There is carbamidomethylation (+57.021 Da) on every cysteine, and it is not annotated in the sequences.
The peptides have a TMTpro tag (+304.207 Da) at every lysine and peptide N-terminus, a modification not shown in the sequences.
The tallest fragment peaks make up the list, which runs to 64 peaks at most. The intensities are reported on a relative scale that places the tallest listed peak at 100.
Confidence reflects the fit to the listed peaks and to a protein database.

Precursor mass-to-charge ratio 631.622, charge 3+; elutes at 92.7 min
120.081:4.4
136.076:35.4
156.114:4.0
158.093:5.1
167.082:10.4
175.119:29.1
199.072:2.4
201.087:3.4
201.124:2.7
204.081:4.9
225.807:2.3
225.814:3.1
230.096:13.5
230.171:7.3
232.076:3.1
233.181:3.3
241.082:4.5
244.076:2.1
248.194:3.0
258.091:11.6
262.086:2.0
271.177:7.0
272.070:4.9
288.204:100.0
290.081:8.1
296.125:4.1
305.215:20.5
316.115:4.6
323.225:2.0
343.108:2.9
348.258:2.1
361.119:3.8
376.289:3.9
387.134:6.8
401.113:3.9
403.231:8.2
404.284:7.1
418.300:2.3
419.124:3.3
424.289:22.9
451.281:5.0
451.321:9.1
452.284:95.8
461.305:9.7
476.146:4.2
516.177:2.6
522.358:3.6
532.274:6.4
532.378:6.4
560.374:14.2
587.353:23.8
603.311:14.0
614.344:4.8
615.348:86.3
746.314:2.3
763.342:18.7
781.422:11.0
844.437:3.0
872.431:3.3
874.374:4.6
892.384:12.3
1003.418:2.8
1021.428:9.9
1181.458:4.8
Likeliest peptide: FYPCEECAEDIR
Est. probability: 0.99
Competing matches: none close
Chemical formula: C75[13C]7H122N18[15N]2O27S2 | Calculated monoisotopic mass: 1891.8405 Da | Intensity explained: 82% | Bonds covered: 11 of 11 | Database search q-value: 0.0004 | Protein: FAD-linked sulfhydryl oxidase ALR (Gfer, Q63042) | Observed mass: 1891.844 Da | Order not fixed by the main ion series: none
Peak identities: [(175.119, "y1"), (288.204, "y2"), (403.231, "y3"), (532.274, "y4"), (603.311, "y5"), (763.342, "y6"), (892.384, "y7"), (1021.428, "y8"), (1181.458, "y9"), (452.284, "b1"), (615.348, "b2"), (872.431, "b4"), (158.093, "y1-17"), (271.177, "y2-17"), (746.314, "y6-17"), (874.374, "y7-18"), (1003.418, "y8-18"), (424.289, "a1"), (587.353, "a2"), (844.437, "a4"), (201.087, "int. AE"), (204.081, "int. CA-28"), (230.096, "int. PC-28"), (232.076, "int. CA"), (258.091, "int. PC"), (262.086, "int. CE-28"), (272.070, "int. CE-18"), (290.081, "int. CE"), (316.115, "int. AED"), (343.108, "int. ECA-18"), (361.119, "int. ECA"), (387.134, "int. PCE"), (401.113, "int. CEE-18"), (419.124, "int. CEE"), (476.146, "int. CAED"), (516.177, "int. PCEE"), (120.081, "imm. F"), (136.076, "imm. Y"), (305.215, "tag ion")]

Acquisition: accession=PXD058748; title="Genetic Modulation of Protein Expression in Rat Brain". Sample origin: Rattus norvegicus. Sample details: material: whole brain. Proteins were cut into peptides with trypsin. The measurements used Orbitrap Fusion as the mass spectrometer and HCD for fragmentation.